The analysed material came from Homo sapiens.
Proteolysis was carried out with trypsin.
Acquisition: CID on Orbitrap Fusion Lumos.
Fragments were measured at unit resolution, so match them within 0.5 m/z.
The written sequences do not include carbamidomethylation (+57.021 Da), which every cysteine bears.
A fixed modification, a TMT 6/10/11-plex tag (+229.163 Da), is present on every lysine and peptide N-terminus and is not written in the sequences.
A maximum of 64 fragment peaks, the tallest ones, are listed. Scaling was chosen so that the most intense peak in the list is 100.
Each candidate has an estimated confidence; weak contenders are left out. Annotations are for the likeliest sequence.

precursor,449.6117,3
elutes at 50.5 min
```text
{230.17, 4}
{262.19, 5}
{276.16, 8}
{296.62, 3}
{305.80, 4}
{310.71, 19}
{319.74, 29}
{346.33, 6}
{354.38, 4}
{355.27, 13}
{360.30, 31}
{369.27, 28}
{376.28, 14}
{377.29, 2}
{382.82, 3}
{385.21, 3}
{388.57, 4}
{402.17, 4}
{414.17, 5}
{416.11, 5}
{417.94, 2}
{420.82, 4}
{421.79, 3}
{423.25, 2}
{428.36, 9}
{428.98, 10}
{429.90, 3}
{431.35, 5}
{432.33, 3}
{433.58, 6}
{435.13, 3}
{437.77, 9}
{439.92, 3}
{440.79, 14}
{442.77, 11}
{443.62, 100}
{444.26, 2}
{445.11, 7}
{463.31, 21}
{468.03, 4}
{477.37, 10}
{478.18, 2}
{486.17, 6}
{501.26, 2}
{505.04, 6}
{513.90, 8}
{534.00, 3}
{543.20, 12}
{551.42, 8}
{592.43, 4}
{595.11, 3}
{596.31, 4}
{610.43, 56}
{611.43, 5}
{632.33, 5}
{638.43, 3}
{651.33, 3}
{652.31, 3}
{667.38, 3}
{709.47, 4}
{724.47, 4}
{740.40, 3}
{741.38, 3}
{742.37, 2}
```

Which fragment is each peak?
y1 +K 376.28, y2 +S 463.31, y3 +F 610.43, y4 +V 709.47, y4^2 355.27, b3 +IAH 551.42, b3^2 276.16, b4 +S 638.43, b4^2 319.74, b5^2 +V 369.27, b6^2 +F 442.77, b4-H2O^2 310.71, b5-H2O^2 360.30, b7-H2O^2 477.37, prec-H2O^3 443.62, y1 M+1 377.29, y3 M+1 611.43

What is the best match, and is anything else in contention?
IAHSVFSK
Certainty: firm, 99%
Could also be: nothing close

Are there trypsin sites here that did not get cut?
None present.